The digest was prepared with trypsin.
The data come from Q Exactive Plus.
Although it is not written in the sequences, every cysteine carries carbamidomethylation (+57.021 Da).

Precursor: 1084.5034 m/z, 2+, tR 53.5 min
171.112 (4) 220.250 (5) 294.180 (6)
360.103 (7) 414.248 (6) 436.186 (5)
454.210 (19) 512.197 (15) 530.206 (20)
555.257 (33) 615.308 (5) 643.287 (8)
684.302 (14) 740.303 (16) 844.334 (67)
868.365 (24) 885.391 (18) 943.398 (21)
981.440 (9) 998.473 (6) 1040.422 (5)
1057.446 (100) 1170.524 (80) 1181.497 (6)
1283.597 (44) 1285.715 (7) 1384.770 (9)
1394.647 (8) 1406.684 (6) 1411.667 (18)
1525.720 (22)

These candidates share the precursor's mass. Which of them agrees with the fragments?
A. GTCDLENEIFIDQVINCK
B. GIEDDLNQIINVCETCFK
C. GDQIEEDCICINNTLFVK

Select B (GIEDDLNQIINVCETCFK).

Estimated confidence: 0.99
Fragment matches: y8 (1057.446), y9 (1170.524), y6 (844.334), y10 (1283.597), y4 (555.257), b8-NH3 (868.365), y12 (1525.720), y7 (943.398), b5 (530.206), y3 (454.210), b8 (885.391), y11 (1411.667), b7-NH3 (740.303), b5-H2O (512.197), y5 (684.302), b9-NH3 (981.440), b6 (643.287), y11-NH3 (1394.647), internal EDD (360.103), y2 (294.180), b9 (998.473), y8-NH3 (1040.422), b2 (171.112)